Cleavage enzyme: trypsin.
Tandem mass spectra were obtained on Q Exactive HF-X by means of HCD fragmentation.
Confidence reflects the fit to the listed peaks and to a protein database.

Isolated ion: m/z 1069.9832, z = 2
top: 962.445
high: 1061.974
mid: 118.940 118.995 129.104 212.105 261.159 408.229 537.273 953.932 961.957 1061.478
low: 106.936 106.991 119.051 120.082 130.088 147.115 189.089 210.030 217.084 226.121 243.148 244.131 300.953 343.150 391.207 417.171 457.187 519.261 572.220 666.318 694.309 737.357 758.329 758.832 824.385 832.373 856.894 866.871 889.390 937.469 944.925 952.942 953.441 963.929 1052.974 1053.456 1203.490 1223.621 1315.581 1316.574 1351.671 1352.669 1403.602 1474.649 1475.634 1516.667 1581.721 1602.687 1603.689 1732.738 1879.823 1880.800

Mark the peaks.
ion	m/z
y1 +K	147.115
y2 +N	261.159
y3 +F	408.229
y4 +E	537.273
y5 +E	666.318
y6 +A	737.357
y7 +S	824.385
y8 +L	937.469
y11 +ERE	1351.671
b2 +SE	217.084
b11	1315.581
b14 +SAE	1602.687
y1-H2O	129.104
y1-NH3	130.088
y2-H2O	243.148
y2-NH3	244.131
y3-NH3	391.207
y4-H2O	519.261
y16-H2O++	952.942
y16-NH3++	953.441
a2	189.089
prec-NH3++	1061.478
int PNM	343.150
int PNMND	572.220
immonium F	120.082
prec-NH3++ 13C	1061.974

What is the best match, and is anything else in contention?
SEPNMNDERELSAEEFNK
Conf.: very strong
Close rivals: n/a

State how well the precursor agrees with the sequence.
The calculated m/z is 1069.9684, so the error is +13.8 ppm.

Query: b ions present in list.
b2, b11 and b14.

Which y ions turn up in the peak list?
y1, y2, y3, y4, y5, y6, y7, y8 and y11.